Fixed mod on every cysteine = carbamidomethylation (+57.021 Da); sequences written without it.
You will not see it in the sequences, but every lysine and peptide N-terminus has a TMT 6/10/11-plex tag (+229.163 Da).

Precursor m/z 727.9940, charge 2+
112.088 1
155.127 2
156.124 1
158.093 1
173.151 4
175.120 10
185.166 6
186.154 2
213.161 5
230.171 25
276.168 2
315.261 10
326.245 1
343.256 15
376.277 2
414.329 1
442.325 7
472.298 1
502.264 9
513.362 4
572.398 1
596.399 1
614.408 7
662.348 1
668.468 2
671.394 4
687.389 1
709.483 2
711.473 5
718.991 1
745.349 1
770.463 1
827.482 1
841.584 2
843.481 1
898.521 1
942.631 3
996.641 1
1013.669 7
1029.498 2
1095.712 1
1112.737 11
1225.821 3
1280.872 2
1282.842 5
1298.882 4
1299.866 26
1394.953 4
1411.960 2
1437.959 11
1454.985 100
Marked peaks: 175.120: y1, 841.584: y5, 942.631: y6, 1013.669: y7, 1112.737: y8, 343.256: b1, 442.325: b2, 513.362: b3, 614.408: b4, 1280.872: b8, 158.093: y1-NH3, 711.473: y4-NH3, 996.641: y7-NH3, 1095.712: y8-NH3, 596.399: b4-H2O, 709.483: b5-H2O, 315.261: a1, 414.329: a2, 718.991: precursor-H2O²⁺, 1454.985: precursor, 112.088: immonium R-NH3, 230.171: whole tag
Peptide: IVATIPVKR
Conf.: 99%
Precursor error: -1.1 ppm | Cleavages seen: 5 of 8 | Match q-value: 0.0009 | Protein match: Acetoacetyl-CoA reductase (phaB, P14697) | Residues: 202-210 | Precursor neutral mass: 1453.973 Da | Order not shown by the fragments: I5-K8

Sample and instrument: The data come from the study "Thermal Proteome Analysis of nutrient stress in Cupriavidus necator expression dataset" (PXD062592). The sample originates from Cupriavidus necator H16. Recorded for this sample: strain: H16; material: cells. Proteins were digested with trypsin. The mass spectrometer was Q Exactive. Fragment m/z values are singly charged equivalents where a charge could be assigned, and as recorded otherwise.